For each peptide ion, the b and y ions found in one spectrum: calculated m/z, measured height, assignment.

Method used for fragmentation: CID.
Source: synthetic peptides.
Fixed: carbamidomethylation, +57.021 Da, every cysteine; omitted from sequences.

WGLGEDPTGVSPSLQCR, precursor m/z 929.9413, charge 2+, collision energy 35
(335.150 3) [y2]
(357.192 2) [b3]
(463.208 5) [y3]
(543.256 5) [b5]
(576.292 3) [y4]
(601.303 3) [y11 2+]
(658.283 35) [b6]
(658.817 12) [y12 2+]
(663.324 2) [y5]
(751.849 4) [y14 2+]
(760.377 47) [y6]
(808.391 11) [y15 2+]
(836.902 4) [y16 2+]
(847.409 100) [y7]
(856.384 8) [b8]
(913.405 4) [b9]
(946.477 7) [y8]
(1003.499 17) [y9]
(1012.473 39) [b10]
(1099.505 15) [b11]
(1104.547 3) [y10]
(1201.599 87) [y11]
(1316.626 16) [y12]
(1396.674 3) [b14]
(1445.669 2) [y13]
(1502.690 4) [y14]
(1524.733 2) [b15]
(1684.764 1) [b16]

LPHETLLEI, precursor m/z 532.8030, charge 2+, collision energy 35
(261.145 16) [y2]
(346.192 4) [b6 2+]
(348.203 6) [b3]
(374.229 13) [y3]
(402.734 15) [b7 2+]
(427.735 2) [y7 2+]
(467.256 87) [b8 2+]
(476.261 14) [y8 2+]
(477.246 4) [b4]
(487.313 13) [y4]
(578.293 9) [b5]
(588.360 1) [y5]
(691.377 25) [b6]
(717.403 5) [y6]
(804.461 100) [b7]
(854.462 2) [y7]
(933.504 65) [b8]
(951.515 5) [y8]

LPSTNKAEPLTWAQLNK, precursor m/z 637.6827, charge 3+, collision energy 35
(211.144 7) [b2]
(261.156 6) [y2]
(298.176 2) [b3]
(374.240 7) [y3]
(380.211 7) [y6 2+]
(421.224 8) [b8 2+]
(430.735 7) [y7 2+]
(469.751 16) [b9 2+]
(487.277 2) [y8 2+]
(502.298 15) [y4]
(513.267 6) [b5]
(526.293 23) [b10 2+]
(535.803 56) [y9 2+]
(573.336 33) [y5]
(576.817 30) [b11 2+]
(600.325 100) [y10 2+]
(641.362 1) [b6]
(669.856 8) [b12 2+]
(699.891 4) [y12 2+]
(705.375 9) [b13 2+]
(756.912 5) [y13 2+]
(759.415 46) [y6]
(769.404 13) [b14 2+]
(807.436 12) [y14 2+]
(825.946 18) [b15 2+]
(841.441 57) [b8]
(850.952 99) [y15 2+]
(860.462 53) [y7]
(882.968 6) [b16 2+]
(899.478 38) [y16 2+]
(938.494 2) [b9]
(973.547 5) [y8]
(1051.578 9) [b10]
(1070.599 14) [y9]
(1152.626 4) [b11]
(1199.642 2) [y10]

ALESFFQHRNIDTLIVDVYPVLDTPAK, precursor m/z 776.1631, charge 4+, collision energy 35
(315.203 2) [y3]
(416.250 5) [y4]
(420.745 35) [y8 2+]
(502.277 15) [y9 2+]
(531.277 5) [y5]
(551.811 1) [y10 2+]
(558.783 1) [b9 2+]
(595.981 2) [b15 3+]
(609.324 2) [y11 2+]
(629.004 5) [b16 3+]
(644.361 12) [y6]
(658.858 5) [y12 2+]
(667.346 26) [b17 3+]
(672.346 2) [b11 2+]
(695.340 2) [b6]
(700.369 44) [b18 3+]
(715.401 4) [y13 2+]
(729.860 2) [b12 2+]
(743.430 9) [y7]
(754.723 35) [b19 3+]
(760.418 4) [y20 3+]
(787.074 4) [b20 3+]
(803.104 1) [y21 3+]
(820.097 3) [b21 3+]
(822.466 6) [y15 2+]
(823.398 4) [b7]
(836.926 13) [b14 2+]
(840.483 89) [y8]
(852.127 2) [y22 3+]
(857.792 2) [b22 3+]
(893.468 29) [b15 2+]
(896.134 2) [b23 3+]
(901.150 2) [y23 3+]
(929.817 7) [b24 3+]
(930.160 7) [y24 3+]
(936.522 2) [y17 2+]
(943.002 12) [b16 2+]
(960.457 1) [b8]
(962.167 2) [b25 3+]
(973.175 3) [y25 3+]
(985.847 5) [b26 3+]
(993.543 2) [y18 2+]
(1000.515 69) [b17 2+]
(1003.546 17) [y9]
(1010.869 1) [y26 3+]
(1050.050 100) [b18 2+]
(1071.594 2) [y19 2+]
(1102.614 1) [y10]
(1131.581 62) [b19 2+]
(1217.641 1) [y11]
(1229.642 3) [b21 2+]
(1230.601 1) [b10]

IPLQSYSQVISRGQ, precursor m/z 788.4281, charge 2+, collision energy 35
(324.228 6) [b3]
(360.199 11) [y3]
(447.231 57) [y4]
(452.287 10) [b4]
(519.272 1) [y9 2+]
(539.319 6) [b5]
(560.315 47) [y5]
(626.818 6) [y11 2+]
(659.383 36) [y6]
(683.360 12) [y12 2+]
(686.883 52) [b12 2+]
(702.382 11) [b6]
(715.394 30) [b13 2+]
(731.886 100) [y13 2+]
(874.474 53) [y8]
(917.473 5) [b8]
(1016.541 24) [b9]
(1037.537 28) [y9]
(1124.569 69) [y10]
(1129.625 21) [b10]
(1216.657 2) [b11]
(1252.628 24) [y11]
(1365.712 16) [y12]
(1372.758 2) [b12]
(1429.780 4) [b13]
(1462.765 2) [y13]

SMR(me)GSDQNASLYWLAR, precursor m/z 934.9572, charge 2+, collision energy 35
(359.240 2) [y3]
(389.197 3) [b3]
(533.250 1) [b5]
(545.319 7) [y4]
(581.269 1) [b11 2+]
(648.277 98) [b6]
(662.801 1) [b12 2+]
(708.383 9) [y5]
(740.863 1) [y13 2+]
(755.841 4) [b13 2+]
(776.336 2) [b7]
(812.383 2) [b14 2+]
(821.467 5) [y6]
(825.921 5) [y14 2+]
(847.901 1) [b15 2+]
(890.378 7) [b8]
(891.441 7) [y15 2+]
(908.499 14) [y7]
(961.416 4) [b9]
(979.536 9) [y8]
(1048.448 3) [b10]
(1093.579 8) [y9]
(1161.532 6) [b11]
(1221.637 100) [y10]
(1324.595 11) [b12]
(1336.664 5) [y11]
(1423.696 4) [y12]
(1480.718 18) [y13]
(1510.674 3) [b13]
(1623.758 2) [b14]
(1694.796 8) [b15]

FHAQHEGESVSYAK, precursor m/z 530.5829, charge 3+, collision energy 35
(218.150 2) [y2]
(285.135 31) [b2]
(311.148 8) [b5 2+]
(356.172 4) [b3]
(375.670 24) [b6 2+]
(381.213 2) [y3]
(404.180 5) [b7 2+]
(468.245 24) [y4]
(484.230 3) [b4]
(485.230 3) [y9 2+]
(512.218 7) [b9 2+]
(553.759 21) [y10 2+]
(561.752 2) [b10 2+]
(567.314 5) [y5]
(605.268 6) [b11 2+]
(617.789 2) [y11 2+]
(621.289 11) [b5]
(653.307 100) [y12 2+]
(654.346 25) [y6]
(686.799 3) [b12 2+]
(721.837 12) [y13 2+]
(783.388 4) [y7]
(840.410 25) [y8]
(969.452 8) [y9]
(1106.511 2) [y10]

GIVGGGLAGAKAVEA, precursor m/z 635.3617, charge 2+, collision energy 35
(219.098 8) [y2]
(270.181 2) [b3]
(318.166 3) [y3]
(327.203 1) [b4]
(384.224 3) [b5]
(389.203 2) [y4]
(441.246 3) [b6]
(476.782 9) [b12 2+]
(517.298 9) [y5]
(526.317 15) [b13 2+]
(550.309 14) [y13 2+]
(554.330 13) [b7]
(588.335 5) [y6]
(590.838 100) [b14 2+]
(606.851 14) [y14 2+]
(625.367 13) [b8]
(645.357 16) [y7]
(682.388 4) [b9]
(716.394 18) [y8]
(753.425 10) [b10]
(829.478 5) [y9]
(881.520 10) [b11]
(886.499 6) [y10]
(943.521 3) [y11]
(952.557 15) [b12]
(1000.542 9) [y12]
(1051.626 68) [b13]
(1099.611 1) [y13]

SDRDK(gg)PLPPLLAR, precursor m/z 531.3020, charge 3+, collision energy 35
(285.192 2) [y5 2+]
(333.719 46) [y6 2+]
(359.167 5) [b3]
(407.196 3) [b6 2+]
(438.787 4) [y8 2+]
(463.738 100) [b7 2+]
(472.324 2) [y4]
(474.194 2) [b4]
(512.265 17) [b8 2+]
(559.856 2) [y9 2+]
(560.791 1) [b9 2+]
(569.377 13) [y5]
(617.369 1) [y10 2+]
(666.430 45) [y6]
(716.332 7) [b5]
(779.514 1) [y7]
(876.567 2) [y8]
(926.469 12) [b7]

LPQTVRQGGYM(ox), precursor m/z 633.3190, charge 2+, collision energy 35
(211.144 2) [b2]
(329.117 6) [y2]
(339.203 2) [b3]
(386.138 2) [y3]
(413.697 2) [y7 2+]
(440.250 4) [b4]
(443.159 4) [y4]
(469.264 1) [b9 2+]
(528.251 10) [y9 2+]
(539.319 7) [b5]
(550.796 8) [b10 2+]
(571.218 8) [y5]
(576.777 100) [y10 2+]
(695.420 9) [b6]
(727.319 28) [y6]
(823.478 6) [b7]
(826.388 10) [y7]
(880.500 5) [b8]
(927.435 21) [y8]
(937.521 5) [b9]
(1055.494 11) [y9]
(1100.585 12) [b10]
(1152.547 1) [y10]

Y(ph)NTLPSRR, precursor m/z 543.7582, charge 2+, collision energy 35
(175.119 6) [y1]
(258.156 6) [y4 2+]
(314.698 12) [y5 2+]
(331.220 2) [y2]
(358.080 17) [b2]
(365.222 19) [y6 2+]
(418.252 5) [y3]
(422.243 7) [y7 2+]
(459.128 21) [b3]
(515.305 100) [y4]
(572.212 3) [b4]
(628.389 4) [y5]
(912.398 5) [b7]

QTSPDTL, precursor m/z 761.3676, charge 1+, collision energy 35
(230.114 2) [b2]
(233.150 3) [y2]
(317.146 2) [b3]
(445.229 100) [y4]
(529.225 7) [b5]
(532.261 46) [y5]
(630.273 18) [b6]
(633.309 2) [y6]

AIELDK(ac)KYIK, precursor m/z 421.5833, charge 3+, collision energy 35
(185.128 16) [b2]
(314.171 2) [b3]
(361.234 17) [y5 2+]
(475.289 16) [y7 2+]
(539.811 100) [y8 2+]
(542.282 4) [b5]
(596.353 6) [y9 2+]